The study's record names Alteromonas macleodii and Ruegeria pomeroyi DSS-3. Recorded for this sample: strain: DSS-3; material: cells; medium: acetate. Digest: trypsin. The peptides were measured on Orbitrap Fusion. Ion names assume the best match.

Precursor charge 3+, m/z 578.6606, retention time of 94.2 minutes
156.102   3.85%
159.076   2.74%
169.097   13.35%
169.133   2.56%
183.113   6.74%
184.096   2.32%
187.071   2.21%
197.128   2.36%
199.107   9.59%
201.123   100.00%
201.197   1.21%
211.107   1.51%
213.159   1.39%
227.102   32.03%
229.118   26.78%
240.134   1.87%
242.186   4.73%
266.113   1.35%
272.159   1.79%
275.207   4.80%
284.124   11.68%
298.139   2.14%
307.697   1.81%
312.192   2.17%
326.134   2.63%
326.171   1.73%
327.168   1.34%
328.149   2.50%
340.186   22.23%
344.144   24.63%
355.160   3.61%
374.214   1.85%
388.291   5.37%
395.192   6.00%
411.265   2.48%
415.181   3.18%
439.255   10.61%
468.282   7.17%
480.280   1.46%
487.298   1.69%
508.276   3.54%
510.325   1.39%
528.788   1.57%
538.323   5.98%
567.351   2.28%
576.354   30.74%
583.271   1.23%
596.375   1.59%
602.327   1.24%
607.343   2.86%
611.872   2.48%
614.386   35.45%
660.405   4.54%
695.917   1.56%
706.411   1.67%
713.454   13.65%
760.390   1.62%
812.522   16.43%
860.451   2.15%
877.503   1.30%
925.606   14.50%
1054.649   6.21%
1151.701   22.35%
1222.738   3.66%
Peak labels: 275.21 is y2 +KK | 388.29 is y3 +L | 614.39 is y5 +PE | 307.70 is y5^2+ | 713.45 is y6 +V | 812.52 is y7 +V | 925.61 is y8 +I | 1054.65 is y9 +E | 1151.70 is y10 +P | 576.35 is y10^2+ | 1222.74 is y11 +A | 611.87 is y11^2+ | 660.41 is y12^2+ +P | 695.92 is y13^2+ +A | 229.12 is b2 +DL | 344.14 is b3 +D | 415.18 is b4 +A | 583.27 is b6 +PA | 596.38 is y5-H2O | 567.35 is y10-H2O^2+ | 211.11 is b2-H2O | 326.13 is b3-H2O | 201.12 is a2 | 159.08 is internal DA-CO | 169.10 is internal AP | 169.13 is internal VP-CO | 187.07 is internal DA | 197.13 is internal VP | 199.11 is internal PE-CO | 213.16 is internal IV | 227.10 is internal PE | 240.13 is internal APA | 242.19 is internal LK | 284.12 is internal DAP | 298.14 is internal APE | 326.17 is internal VPE | 340.19 is internal PEI | 355.16 is internal DAPA | 395.19 is internal PAPE | 439.26 is internal PEIV | 468.28 is internal PELK | 508.28 is internal PAPEI | 538.32 is internal PEIVV | 607.34 is internal PAPEIV
Proposed sequence: DLDAPAPEIVVPELKK
Probability: 0.99
Mods: none
Bond coverage: 12 of 15
Measured neutral mass: 1732.960 Da
Order not shown by the fragments: D1-L2, P12-E13